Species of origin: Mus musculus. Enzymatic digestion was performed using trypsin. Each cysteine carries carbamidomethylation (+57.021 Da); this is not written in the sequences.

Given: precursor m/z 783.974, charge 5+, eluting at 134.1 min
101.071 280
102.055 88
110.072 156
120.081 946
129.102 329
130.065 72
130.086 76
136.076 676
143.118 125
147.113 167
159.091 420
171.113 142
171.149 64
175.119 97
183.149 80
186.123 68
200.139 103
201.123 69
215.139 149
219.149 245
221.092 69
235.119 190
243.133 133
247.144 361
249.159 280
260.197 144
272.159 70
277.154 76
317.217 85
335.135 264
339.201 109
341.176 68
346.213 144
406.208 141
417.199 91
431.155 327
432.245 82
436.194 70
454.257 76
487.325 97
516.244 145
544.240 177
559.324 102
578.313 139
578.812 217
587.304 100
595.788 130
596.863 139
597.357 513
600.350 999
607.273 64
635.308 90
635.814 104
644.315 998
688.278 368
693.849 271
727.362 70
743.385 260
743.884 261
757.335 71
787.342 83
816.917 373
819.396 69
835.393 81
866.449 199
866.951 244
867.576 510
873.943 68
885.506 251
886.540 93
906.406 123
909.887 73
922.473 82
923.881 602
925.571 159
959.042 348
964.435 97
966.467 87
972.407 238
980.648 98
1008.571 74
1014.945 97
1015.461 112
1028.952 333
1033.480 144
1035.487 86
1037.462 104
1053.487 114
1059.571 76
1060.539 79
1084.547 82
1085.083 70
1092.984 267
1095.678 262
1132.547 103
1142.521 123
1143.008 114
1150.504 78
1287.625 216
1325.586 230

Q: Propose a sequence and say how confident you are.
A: [-17.0265]-QGFDIKYEADEWDHEPLQVFVVPHSHNDPGWLK (confidence 0.99)

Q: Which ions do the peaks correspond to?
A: y1 147.113, y2 260.197, y5 600.350, y10++ 595.788, y11 1287.625, y11++ 644.315, y12++ 693.849, y13++ 743.385, y14++ 816.917, y15++ 866.449, b4 431.155, b5 544.240, b7 835.393, b8 964.435, b10 1150.504, b15++ 923.881, b16++ 972.407, b17++ 1028.952, b18++ 1092.984, b19++ 1142.521, y1-H2O 129.102, y1-NH3 130.086, y7-H2O++ 406.208, y11-H2O++ 635.308, a5 516.244, int VF-CO 219.149, int PH 235.119, int VF 247.144, int PLQ 339.201, int VFV 346.213, int PHSHND 688.278, imm(Q) 101.071, imm(E) 102.055, imm(H) 110.072, imm(F) 120.081, imm(Y) 136.076, imm(W) 159.091, y11-H2O++ iso1 635.814, y13++ iso1 743.884, y15++ iso1 866.951

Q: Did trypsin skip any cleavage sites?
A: The chain stayed uncut after K6, which makes 1.

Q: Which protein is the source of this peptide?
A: Alpha-mannosidase 2 (Man2a1, P27046), residues 149 to 181.